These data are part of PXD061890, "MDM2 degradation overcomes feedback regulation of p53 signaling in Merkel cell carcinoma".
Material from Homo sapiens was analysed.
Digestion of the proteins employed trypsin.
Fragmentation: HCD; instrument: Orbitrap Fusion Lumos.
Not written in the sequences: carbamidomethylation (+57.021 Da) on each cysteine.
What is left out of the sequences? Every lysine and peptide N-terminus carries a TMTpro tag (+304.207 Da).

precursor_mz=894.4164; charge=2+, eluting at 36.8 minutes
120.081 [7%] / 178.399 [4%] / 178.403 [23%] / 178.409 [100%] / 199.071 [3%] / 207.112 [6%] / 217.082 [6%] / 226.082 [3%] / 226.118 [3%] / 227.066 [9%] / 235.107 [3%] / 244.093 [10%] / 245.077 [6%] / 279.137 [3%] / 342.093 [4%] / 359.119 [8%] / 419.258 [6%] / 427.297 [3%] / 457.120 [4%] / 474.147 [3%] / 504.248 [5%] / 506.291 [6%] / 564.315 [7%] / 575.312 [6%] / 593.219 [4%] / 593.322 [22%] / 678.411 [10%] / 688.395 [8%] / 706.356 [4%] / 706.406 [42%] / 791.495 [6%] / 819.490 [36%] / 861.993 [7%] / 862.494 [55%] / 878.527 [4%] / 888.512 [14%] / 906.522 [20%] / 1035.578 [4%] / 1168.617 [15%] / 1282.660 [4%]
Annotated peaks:
419.26 → b1 +N
506.29 → b2 +S
593.32 → b3 +S
706.41 → b4 +L
819.49 → b5 +L
906.52 → b6 +S
1168.62 → b8 +FD
1282.66 → b9 +N
244.09 → y2-H2O
245.08 → y2-NH3
359.12 → y3-H2O
575.31 → b3-H2O
688.40 → b4-H2O
888.51 → b6-H2O
1035.58 → b7-H2O
678.41 → a4
791.50 → a5
878.53 → a6
207.11 → internal-SF-CO
235.11 → internal-SF
474.15 → internal-DNED
120.08 → F immonium
Proposed sequence: NSSLLSFDNEDEN
Confidence: 99%
Modified residues: only the fixed ones; Monoisotopic mass: 1786.8182 Da; Error: +0.0 ppm; Bond coverage: 8 of 12; Observed mass: 1786.818 Da; Order taken from the database: F7-D8, E10-N13